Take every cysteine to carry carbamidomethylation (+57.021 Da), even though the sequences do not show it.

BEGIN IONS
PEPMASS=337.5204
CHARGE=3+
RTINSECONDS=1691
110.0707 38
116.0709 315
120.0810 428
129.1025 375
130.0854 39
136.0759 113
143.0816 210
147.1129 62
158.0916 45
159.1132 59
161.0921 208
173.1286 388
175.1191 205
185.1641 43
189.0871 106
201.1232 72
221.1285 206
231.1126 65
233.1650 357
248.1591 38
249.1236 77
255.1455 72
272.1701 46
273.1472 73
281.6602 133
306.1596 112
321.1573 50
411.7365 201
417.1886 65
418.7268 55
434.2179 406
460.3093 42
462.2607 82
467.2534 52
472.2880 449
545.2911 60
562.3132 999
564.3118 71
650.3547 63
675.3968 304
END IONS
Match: STFIKQMR
Confidence in the match: 0.70
Other contenders: STFLKQMR, 0.30
Peak identities (first sequence):
y1 +R 175.1191
y2 +M 306.1596
y3 +Q 434.2179
y4 +K 562.3132
y4²⁺ 281.6602
y5 +I 675.3968
y6²⁺ +F 411.7365
y7²⁺ +T 462.2607
b2 +ST 189.0871
y1-NH3 158.0916
y3-NH3 417.1886
y4-NH3 545.2911
y4-NH3²⁺ 273.1472
a2 161.0921
internal-TF-CO 221.1285
internal-TF-H2O 231.1126
internal-TF 249.1236
imm. F 120.0810

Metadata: Species of origin: Homo sapiens. The protease used was trypsin. Fragment ions were generated by HCD.